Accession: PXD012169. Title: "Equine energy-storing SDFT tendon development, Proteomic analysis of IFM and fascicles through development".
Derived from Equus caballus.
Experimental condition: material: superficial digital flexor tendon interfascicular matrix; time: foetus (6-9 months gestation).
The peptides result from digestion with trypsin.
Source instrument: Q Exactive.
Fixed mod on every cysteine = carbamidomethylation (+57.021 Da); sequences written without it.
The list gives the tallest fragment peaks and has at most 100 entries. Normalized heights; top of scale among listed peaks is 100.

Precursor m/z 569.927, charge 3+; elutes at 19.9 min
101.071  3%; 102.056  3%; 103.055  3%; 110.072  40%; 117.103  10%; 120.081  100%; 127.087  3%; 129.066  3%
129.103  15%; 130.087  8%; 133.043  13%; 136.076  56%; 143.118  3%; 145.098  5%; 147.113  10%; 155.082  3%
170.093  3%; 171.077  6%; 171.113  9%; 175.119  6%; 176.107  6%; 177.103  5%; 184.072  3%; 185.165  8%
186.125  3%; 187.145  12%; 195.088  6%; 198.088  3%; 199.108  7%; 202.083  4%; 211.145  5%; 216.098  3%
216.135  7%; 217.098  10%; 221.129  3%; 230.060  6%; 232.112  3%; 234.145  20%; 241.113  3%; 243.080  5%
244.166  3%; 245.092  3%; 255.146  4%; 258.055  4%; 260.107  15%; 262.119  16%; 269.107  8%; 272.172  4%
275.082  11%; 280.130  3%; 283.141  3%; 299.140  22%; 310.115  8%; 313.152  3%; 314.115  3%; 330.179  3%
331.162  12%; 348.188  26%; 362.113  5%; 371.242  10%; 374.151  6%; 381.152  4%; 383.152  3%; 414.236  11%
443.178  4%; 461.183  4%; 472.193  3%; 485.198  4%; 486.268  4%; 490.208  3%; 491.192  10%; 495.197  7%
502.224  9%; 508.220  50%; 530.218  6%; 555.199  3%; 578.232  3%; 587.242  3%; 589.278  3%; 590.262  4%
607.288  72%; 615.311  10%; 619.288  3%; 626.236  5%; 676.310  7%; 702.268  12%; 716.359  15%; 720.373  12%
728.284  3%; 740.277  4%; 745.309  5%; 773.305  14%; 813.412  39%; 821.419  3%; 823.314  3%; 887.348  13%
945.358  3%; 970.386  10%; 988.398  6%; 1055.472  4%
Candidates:
  FNMHGDANTIVCNSK (prob. 99%)
Formula: C70H110N22O24S2 | Calculated mass: 1706.7505 Da | Share of listed intensity explained: 61% | Bonds covered: 12 of 14 | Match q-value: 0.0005
Explained peaks: Imm-H 110.072; Imm-F 120.081; y1-H2O+ 129.103; y1-NH3+ 130.087; Imm-C(cam) 133.043; y1+ 147.113; NS-H2O internal 184.072; HG internal 195.088; NT-H2O internal 198.088; NS internal 202.083; NT internal 216.098; y2-H2O+ 216.135; VC-CO internal 232.112; y2+ 234.145; MH-CO internal 241.113; b2-NH3+ 245.092; VC internal 260.107; b2+ 262.119; MH internal 269.107; CN internal 275.082; HGD internal 310.115; y3-H2O+ 330.179; y3-NH3+ 331.162; y3+ 348.188; CNS internal 362.113; VCN internal 374.151; HGDA internal 381.152; NMH internal 383.152; VCNS internal 461.183; y4-H2O+ 490.208; y4-NH3+ 491.192; a4+ 502.224; y4+ 508.220; b4+ 530.218; b5+ 587.242; y5-H2O+ 589.278; y5-NH3+ 590.262; y5+ 607.288; b6+ 702.268; y6+ 720.373; a7+ 745.309; b7+ 773.305; y7+ 821.419; b8+ 887.348; b9-H2O+ 970.386; b9+ 988.398